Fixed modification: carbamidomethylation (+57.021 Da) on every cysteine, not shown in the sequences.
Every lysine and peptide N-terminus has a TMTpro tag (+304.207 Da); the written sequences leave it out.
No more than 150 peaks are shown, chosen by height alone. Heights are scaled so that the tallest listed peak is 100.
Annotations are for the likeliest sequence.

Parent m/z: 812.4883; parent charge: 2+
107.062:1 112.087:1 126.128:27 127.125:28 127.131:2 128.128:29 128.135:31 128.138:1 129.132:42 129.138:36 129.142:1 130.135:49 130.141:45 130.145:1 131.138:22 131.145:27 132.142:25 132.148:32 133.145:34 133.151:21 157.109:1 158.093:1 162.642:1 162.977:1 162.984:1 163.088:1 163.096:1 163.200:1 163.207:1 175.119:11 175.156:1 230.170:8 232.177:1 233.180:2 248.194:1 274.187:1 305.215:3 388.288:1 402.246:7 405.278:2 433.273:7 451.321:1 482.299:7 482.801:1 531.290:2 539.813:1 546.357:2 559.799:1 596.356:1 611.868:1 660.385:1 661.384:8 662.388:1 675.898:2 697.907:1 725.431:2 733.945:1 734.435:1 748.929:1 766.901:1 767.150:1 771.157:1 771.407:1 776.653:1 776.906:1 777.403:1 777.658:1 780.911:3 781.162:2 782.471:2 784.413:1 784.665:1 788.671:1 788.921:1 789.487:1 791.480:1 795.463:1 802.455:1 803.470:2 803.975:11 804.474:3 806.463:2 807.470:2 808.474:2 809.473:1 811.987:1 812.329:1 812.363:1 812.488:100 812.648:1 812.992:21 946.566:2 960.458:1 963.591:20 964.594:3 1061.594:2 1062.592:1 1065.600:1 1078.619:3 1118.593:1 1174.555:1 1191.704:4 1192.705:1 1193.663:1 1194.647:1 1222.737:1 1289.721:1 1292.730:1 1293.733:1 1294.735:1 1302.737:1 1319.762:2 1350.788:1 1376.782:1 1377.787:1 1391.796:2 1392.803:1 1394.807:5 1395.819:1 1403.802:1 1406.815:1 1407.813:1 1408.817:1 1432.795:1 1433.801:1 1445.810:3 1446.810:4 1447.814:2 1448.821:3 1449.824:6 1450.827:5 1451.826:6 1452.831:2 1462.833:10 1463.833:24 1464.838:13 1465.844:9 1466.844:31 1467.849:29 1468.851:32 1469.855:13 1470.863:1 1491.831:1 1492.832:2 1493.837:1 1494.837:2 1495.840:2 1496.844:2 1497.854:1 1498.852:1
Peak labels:
112.09,immonium R-17
126.13,reporter ion
127.13,reporter ion
127.13,reporter ion
128.13,reporter ion
128.14,reporter ion
128.14,reporter ion
129.13,reporter ion
129.14,reporter ion
129.14,reporter ion
130.14,reporter ion
130.14,reporter ion
130.15,reporter ion
131.14,reporter ion
131.15,reporter ion
132.14,reporter ion
132.15,reporter ion
133.15,reporter ion
133.15,reporter ion
157.11,y1-18
158.09,y1-17
175.12,y1
274.19,y2
305.22,tag ion
402.25,y3
405.28,a1
433.27,b1
482.30,y5(2+)
482.80,y5(2+) 13C
531.29,y4
539.81,y6(2+)
546.36,b2
596.36,y7(2+)
611.87,b5(2+)
661.38,b3
662.39,b3 13C
675.90,b6(2+)
725.43,b7(2+)
803.98,prec-17(2+)
804.47,prec-17(2+) 13C
812.49,prec(2+)
812.99,prec(2+) 13C
946.57,y5-17
963.59,y5
964.59,y5 13C
1061.59,y6-17
1062.59,y6-17 13C
1078.62,y6
1191.70,y7
1192.71,y7 13C
1222.74,b5
1350.79,b6
First choice: QLDKEQVR - 99%
Calculated monoisotopic mass: 1622.9601 Da
Explained intensity: 70%
Backbone bonds with an ion: 7 of 7
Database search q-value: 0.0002
Protein: Ribosomal L1 domain-containing protein 1 (RSL1D1, O76021)
Species: Homo sapiens
Observed mass: 1622.962 Da
Residues whose order the peaks leave open: none

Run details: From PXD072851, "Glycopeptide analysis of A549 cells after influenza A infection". Host proteins cross-linked to influenza A haemagglutinin were knocked down by siRNA in A549 cells, and the effect on the host proteome and on haemagglutinin glycosylation after infection was measured. Full proteome and glycopeptide-enriched samples were TMT-labelled, pooled and pre-fractionated before LC-MS/MS; these runs are full-proteome fractions of one TMT set. Experimental condition: organism: Homo sapiens; influenza A virus; strain: A549; material: cells; fraction: F14. Proteins were subjected to digestion with trypsin. Dissociation method: HCD.